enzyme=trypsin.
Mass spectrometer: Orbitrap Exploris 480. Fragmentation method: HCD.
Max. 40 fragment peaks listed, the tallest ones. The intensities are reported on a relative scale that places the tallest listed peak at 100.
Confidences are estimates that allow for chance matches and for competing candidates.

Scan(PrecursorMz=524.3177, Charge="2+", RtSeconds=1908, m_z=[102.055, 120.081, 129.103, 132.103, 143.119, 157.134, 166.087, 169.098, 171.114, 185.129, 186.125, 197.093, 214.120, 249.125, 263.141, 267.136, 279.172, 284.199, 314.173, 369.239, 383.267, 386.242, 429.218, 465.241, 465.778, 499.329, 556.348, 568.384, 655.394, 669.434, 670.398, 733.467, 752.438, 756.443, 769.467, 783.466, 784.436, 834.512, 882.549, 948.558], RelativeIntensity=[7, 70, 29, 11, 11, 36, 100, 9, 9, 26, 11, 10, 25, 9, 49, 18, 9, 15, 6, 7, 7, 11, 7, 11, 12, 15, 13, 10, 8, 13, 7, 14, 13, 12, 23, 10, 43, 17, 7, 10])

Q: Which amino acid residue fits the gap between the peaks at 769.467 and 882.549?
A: The gap comes to 113.082. The residue that fits is leucine or isoleucine (L/I), residue mass 113.084.

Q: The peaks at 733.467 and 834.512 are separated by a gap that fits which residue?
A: The separation is 101.045, consistent with threonine (T) at residue mass 101.048.

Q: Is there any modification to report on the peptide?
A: No, none.

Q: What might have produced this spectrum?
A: VNTGKVIGLF
Assignment confidence: secure, 99%

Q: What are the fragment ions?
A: 120.081 is immonium F, 143.119 is IG-CO internal, 166.087 is y1, 171.114 is IG internal, 186.125 is a2, 197.093 is b2-NH3, 214.120 is b2, 279.172 is y2, 284.199 is IGL internal, 383.267 is VIGL internal, 386.242 is TGKV internal, 465.778 is y9-H2O++, 733.467 is y7, 752.438 is b8-NH3, 769.467 is b8, 834.512 is y8, 882.549 is b9, 948.558 is y9

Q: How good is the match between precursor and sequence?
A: That is an error of +8.0 ppm, since the calculated m/z is 524.3135.

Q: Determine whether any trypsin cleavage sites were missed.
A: Missed cleavages: 1; C-terminal to K5.